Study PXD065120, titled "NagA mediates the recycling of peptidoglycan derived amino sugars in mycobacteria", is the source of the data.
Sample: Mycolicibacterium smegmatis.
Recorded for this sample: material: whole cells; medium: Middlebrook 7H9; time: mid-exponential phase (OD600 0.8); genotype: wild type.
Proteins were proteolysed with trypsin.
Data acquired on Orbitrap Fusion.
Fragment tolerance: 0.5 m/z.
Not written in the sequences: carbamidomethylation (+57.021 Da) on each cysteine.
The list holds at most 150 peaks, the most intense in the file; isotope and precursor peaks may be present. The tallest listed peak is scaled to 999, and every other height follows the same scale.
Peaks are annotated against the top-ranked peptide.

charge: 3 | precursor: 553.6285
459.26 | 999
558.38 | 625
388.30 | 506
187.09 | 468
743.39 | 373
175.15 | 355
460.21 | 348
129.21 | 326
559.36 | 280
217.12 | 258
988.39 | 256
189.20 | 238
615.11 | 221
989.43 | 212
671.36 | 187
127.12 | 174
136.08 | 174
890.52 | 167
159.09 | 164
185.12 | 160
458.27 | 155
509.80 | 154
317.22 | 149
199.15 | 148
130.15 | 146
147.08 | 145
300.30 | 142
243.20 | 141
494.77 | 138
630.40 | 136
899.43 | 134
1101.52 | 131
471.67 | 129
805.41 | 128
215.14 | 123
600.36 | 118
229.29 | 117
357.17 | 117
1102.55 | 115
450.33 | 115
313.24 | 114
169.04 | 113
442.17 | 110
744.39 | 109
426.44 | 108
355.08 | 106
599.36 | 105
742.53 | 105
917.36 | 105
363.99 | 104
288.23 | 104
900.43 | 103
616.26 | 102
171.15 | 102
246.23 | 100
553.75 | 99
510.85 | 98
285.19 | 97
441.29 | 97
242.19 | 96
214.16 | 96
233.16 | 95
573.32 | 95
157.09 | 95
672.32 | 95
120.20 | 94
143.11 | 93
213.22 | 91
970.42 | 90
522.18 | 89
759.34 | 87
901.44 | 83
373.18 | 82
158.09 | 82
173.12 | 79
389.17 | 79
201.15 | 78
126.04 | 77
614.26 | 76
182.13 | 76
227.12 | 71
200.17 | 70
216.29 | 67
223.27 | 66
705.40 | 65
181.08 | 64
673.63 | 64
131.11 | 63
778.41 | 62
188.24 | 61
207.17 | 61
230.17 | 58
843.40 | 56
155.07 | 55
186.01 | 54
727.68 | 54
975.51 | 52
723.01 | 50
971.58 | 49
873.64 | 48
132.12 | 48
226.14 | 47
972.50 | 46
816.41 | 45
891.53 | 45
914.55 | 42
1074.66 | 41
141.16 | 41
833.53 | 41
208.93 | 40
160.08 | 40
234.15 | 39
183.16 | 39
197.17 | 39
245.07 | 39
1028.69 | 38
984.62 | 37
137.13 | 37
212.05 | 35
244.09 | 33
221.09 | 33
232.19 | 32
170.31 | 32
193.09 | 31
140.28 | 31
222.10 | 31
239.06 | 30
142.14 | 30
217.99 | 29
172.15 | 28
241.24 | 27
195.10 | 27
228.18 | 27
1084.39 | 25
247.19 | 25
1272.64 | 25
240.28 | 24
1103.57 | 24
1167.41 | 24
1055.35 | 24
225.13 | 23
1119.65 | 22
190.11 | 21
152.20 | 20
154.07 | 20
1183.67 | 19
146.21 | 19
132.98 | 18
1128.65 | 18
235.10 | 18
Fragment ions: y1 +R = 175.15, y2 +A = 246.23, y3 +A = 317.22, y3++ = 159.09, y4 +A = 388.30, y5 +A = 459.26, y6 +V = 558.38, y7 +L = 671.36, y8 +A = 742.53, b2 +KL = 242.19, b3 +D = 357.17, b5 +SE = 573.32, b7 +AD = 759.34, b8 +G = 816.41, b9 +T = 917.36, b10 +A = 988.39, b10++ = 494.77, b11 +L = 1101.52, y1-H2O = 157.09, y5-H2O = 441.29, b9-H2O = 899.43, y4 M+1 = 389.17, y5 M+1 = 460.21, y6 M+1 = 559.36, y7 M+1 = 672.32, b11 M+1 = 1102.55
Top candidate: KLDSEADGTALVAAAAR
Match confidence: near certain, 99%
Modifications: none
Chemical formula: C69H119N21O26
Mass error: +0.1 ppm
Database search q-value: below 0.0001
Precursor neutral mass: 1657.864 Da
Residues whose order the peaks leave open: K1-L2, S4-E5, A6-D7